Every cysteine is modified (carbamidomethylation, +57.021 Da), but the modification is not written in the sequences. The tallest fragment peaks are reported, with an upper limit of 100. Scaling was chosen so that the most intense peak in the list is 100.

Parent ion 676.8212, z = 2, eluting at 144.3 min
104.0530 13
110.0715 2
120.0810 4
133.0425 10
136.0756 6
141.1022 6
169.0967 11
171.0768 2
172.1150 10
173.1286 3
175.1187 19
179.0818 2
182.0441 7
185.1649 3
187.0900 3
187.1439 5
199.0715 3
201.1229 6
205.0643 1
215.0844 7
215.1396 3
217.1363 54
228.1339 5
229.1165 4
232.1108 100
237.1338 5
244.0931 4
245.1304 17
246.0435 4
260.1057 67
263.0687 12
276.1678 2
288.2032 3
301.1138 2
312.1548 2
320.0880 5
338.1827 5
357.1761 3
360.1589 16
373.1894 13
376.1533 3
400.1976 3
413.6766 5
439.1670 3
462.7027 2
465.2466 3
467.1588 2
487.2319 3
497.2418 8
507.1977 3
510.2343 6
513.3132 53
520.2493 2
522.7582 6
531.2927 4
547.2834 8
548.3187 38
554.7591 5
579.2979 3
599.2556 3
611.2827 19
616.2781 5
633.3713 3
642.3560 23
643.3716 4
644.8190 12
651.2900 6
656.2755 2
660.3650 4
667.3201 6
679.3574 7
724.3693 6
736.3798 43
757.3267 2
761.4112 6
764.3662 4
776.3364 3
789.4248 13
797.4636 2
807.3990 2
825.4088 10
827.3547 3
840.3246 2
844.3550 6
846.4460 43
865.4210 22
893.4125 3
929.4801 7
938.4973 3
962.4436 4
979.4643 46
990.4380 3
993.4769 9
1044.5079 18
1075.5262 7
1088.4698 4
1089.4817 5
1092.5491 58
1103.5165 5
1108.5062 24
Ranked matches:
- CVLNEGMPIYR via the M+1 peak	90%
Explained intensity: 46%
Bond coverage: 8 of 10
Protein match: DnaJ homolog subfamily A member 1 (DNAJA1, P31689)
Position in protein: 302-312
Measured neutral mass: 1351.628 Da (M+1 peak)
Residues whose order the peaks leave open: C1-V2, P8-I9
What each peak is:
mz,ion
175.12,y1
338.18,y2
548.32,y4
679.36,y5
736.38,y6
865.42,y7
979.46,y8
1092.55,y9
260.11,b2
373.19,b3
487.23,b4
616.28,b5
531.29,y4-NH3
962.44,y8-NH3
1075.53,y9-NH3
656.28,b6-NH3
133.04,a1
232.11,a2
667.32,precursor-H2O++
228.13,internal-LN
244.09,internal-NE
301.11,internal-NEG
357.18,internal-LNE
104.05,imm M
136.08,imm Y

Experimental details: The sample was obtained from Homo sapiens. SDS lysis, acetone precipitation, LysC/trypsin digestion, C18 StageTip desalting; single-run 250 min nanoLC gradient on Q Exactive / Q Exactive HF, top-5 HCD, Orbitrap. Recorded for this sample: material: cell line; strain: 59M. Enzyme: trypsin. Fragmented by HCD.